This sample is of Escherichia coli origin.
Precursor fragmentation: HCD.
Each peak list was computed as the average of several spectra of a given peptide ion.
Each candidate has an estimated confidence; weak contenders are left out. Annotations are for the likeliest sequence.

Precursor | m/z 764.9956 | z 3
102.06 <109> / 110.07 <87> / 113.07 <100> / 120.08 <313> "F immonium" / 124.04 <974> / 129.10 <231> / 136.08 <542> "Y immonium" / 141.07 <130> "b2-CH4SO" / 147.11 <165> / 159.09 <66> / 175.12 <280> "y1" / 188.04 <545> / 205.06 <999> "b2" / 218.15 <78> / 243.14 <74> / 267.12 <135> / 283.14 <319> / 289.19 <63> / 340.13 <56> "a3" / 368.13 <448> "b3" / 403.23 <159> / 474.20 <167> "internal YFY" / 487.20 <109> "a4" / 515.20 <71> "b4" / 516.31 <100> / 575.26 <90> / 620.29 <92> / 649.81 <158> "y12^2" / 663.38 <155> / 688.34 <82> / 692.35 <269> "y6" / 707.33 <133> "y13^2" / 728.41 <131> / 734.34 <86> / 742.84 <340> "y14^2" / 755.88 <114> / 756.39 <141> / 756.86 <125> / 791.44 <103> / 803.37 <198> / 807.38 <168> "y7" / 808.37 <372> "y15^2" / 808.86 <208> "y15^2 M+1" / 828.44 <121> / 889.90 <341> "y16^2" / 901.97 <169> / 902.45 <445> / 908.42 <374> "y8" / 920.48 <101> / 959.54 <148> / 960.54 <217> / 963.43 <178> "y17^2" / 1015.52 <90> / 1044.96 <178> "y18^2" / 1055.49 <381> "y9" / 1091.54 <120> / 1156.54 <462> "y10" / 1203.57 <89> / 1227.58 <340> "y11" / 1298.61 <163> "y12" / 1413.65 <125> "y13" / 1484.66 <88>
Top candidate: GM[+15.9949]YFYMADAATFTDC[+57.0215]ATGKR, secure
Modified residues: oxidation on M2 and carbamidomethylation on C15; Matched intensity: 54%; Species: Escherichia coli; Residues whose order the peaks leave open: G1-M2, C15-K19